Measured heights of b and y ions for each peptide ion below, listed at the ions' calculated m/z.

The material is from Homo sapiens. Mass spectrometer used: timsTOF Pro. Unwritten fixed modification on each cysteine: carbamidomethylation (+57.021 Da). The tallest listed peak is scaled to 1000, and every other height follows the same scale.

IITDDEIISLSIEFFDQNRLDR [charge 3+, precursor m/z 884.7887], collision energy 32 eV
{443.25, 694} <b4>
{558.28, 388} <b5>
{559.33, 640} <y4>
{670.32, 61} <y10++>
{687.32, 837} <b6>
{800.40, 374} <b7>
{826.92, 680} <y13++>
{870.44, 286} <y14++>
{913.49, 204} <b8>
{926.98, 653} <y15++>
{983.52, 687} <y16++>
{1048.04, 197} <y17++>
{1105.56, 170} <y18++>
{1163.07, 898} <y19++>
{1213.60, 1000} <y20++>

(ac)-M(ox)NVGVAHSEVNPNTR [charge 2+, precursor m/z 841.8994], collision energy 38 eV
{276.17, 492} <y2>
{304.10, 360} <b2>
{460.19, 577} <b4>
{487.26, 434} <y4>
{559.25, 629} <b5>
{601.31, 725} <y5>
{700.37, 487} <y6>
{767.35, 418} <b7>
{829.42, 1000} <y7>
{916.45, 275} <y8>
{1053.51, 307} <y9>
{1082.49, 148} <b10>
{1124.54, 392} <y10>
{1196.54, 265} <b11>
{1280.63, 423} <y12>
{1493.75, 228} <y14>

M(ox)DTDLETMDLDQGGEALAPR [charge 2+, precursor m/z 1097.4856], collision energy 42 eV
{263.07, 773} <b2>
{272.17, 943} <y2>
{343.21, 1000} <y3>
{456.29, 682} <y4>
{479.14, 574} <b4>
{527.33, 528} <y5>
{592.23, 426} <b5>
{713.39, 364} <y7>
{721.27, 136} <b6>
{770.42, 932} <y8>
{822.32, 500} <b7>
{898.47, 432} <y9>
{953.36, 239} <b8>
{1013.50, 364} <y10>
{1068.39, 392} <b9>
{1126.59, 301} <y11>
{1181.47, 273} <b10>
{1241.61, 165} <y12>
{1372.65, 51} <y13>
{1424.56, 222} <b12>
{1473.70, 142} <y14>

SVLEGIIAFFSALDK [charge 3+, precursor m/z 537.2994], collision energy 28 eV
{506.28, 745} <y9++>
{533.29, 830} <y5>
{680.36, 500} <y6>
{827.43, 606} <y7>
{898.47, 734} <y8>
{1011.55, 1000} <y9>

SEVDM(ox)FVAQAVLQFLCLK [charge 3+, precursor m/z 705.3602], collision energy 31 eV
{316.15, 769} <b3>
{420.23, 607} <y3>
{533.31, 539} <y4>
{680.38, 1000} <y5>
{725.28, 735} <b6>
{808.44, 197} <y6>
{824.35, 667} <b7>
{895.39, 581} <b8>
{921.52, 718} <y7>
{1020.59, 564} <y8>
{1023.45, 444} <b9>
{1091.63, 530} <y9>
{1094.48, 496} <b10>

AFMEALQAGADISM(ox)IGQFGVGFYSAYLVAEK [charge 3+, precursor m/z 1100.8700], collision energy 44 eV
{347.19, 1000} <y3>
{446.26, 627} <y4>
{479.20, 907} <b4>
{550.23, 678} <b5>
{663.32, 669} <b6>
{775.90, 890} <y14++>
{791.38, 831} <b7>
{793.45, 907} <y7>
{839.93, 848} <y15++>
{862.41, 585} <b8>
{868.44, 746} <y16++>
{880.48, 398} <y8>
{919.43, 229} <b9>
{990.47, 644} <b10>
{1042.01, 432} <y19++>
{1043.54, 373} <y9>
{1190.61, 263} <y10>
{1218.58, 780} <b12>
{1255.62, 704} <y24++>
{1403.72, 178} <y13>

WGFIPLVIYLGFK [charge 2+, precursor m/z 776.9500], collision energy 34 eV
{244.11, 525} <b2>
{351.20, 291} <y3>
{391.18, 76} <b3>
{464.29, 766} <y4>
{504.26, 1000} <b4>
{601.31, 392} <b5>
{627.35, 310} <y5>
{740.43, 348} <y6>
{813.47, 500} <b7>
{839.50, 392} <y7>
{926.55, 285} <b8>
{952.59, 741} <y8>
{1049.64, 785} <y9>
{1162.72, 120} <y10>
{1309.79, 285} <y11>

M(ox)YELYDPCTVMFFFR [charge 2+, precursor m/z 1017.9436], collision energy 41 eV
{311.11, 1000} <b2>
{322.19, 835} <y2>
{440.15, 367} <b3>
{469.26, 376} <y3>
{553.23, 780} <b4>
{616.32, 743} <y4>
{716.30, 202} <b5>
{747.36, 615} <y5>
{831.32, 697} <b6>
{846.43, 248} <y6>
{947.48, 587} <y7>
{1204.56, 771} <y9>
{1319.59, 504} <y10>

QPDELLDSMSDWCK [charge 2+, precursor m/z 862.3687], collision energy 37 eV
{307.14, 586} <y2>
{341.15, 387} <b3>
{470.19, 339} <b4>
{493.22, 333} <y3>
{583.27, 365} <b5>
{608.25, 591} <y4>
{695.28, 1000} <y5>
{696.36, 333} <b6>
{811.38, 344} <b7>
{826.32, 48} <y6>
{898.42, 188} <b8>
{913.35, 462} <y7>
{1028.38, 656} <y8>
{1029.46, 290} <b9>
{1141.47, 220} <y9>
{1254.55, 48} <y10>

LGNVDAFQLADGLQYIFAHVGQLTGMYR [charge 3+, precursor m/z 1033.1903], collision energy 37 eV
{499.25, 419} <b5>
{627.29, 860} <y5>
{845.42, 907} <b8>
{925.46, 570} <y8>
{958.50, 279} <b9>
{1144.56, 1000} <b11>
{1264.64, 698} <y22++>
{1357.67, 477} <y24++>